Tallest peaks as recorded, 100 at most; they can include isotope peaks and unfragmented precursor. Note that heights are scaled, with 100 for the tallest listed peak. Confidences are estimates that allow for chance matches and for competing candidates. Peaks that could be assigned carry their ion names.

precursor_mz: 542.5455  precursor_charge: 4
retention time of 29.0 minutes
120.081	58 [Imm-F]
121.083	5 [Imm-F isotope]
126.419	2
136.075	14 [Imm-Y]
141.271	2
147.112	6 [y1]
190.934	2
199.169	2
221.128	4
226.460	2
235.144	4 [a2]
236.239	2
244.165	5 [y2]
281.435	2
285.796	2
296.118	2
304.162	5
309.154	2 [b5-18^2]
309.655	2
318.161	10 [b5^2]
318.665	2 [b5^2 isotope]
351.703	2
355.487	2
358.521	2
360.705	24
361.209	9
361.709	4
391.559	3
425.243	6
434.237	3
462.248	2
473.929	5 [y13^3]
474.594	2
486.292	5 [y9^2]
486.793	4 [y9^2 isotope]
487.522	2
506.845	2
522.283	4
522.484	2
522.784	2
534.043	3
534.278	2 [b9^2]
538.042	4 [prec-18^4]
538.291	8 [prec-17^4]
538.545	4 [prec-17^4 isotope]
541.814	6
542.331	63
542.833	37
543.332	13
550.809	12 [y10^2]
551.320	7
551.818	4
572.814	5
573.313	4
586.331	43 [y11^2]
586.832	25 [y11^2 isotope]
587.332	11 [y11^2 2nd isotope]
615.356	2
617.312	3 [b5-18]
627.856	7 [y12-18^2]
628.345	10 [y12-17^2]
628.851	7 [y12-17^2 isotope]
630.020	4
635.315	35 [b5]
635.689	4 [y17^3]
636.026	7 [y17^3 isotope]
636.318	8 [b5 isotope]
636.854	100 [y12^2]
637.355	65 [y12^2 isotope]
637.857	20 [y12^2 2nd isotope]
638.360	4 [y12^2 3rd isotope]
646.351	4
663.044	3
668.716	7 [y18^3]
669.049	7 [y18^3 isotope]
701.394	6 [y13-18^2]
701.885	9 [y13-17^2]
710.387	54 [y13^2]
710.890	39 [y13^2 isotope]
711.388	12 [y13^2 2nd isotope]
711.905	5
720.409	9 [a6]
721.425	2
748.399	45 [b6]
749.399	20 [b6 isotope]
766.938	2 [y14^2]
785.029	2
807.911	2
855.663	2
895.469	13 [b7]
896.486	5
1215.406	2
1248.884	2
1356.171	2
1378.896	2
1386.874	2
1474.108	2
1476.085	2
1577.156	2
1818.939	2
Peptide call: YVRDTLFTAESGTRRGIPK
Confidence: almost certain
Modified residues: none; Molecular formula: C95H155N29O29; Mass error: -0.8 ppm; Share of listed intensity explained: 71%; Source protein: Collagen alpha-1(XIV) chain (COL14A1, Q05707); Location: 1118-1136; Organism: Homo sapiens; Observed mass: 2166.153 Da

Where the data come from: Sample organism: Homo sapiens. Digest: trypsin. Peptides were fragmented with HCD.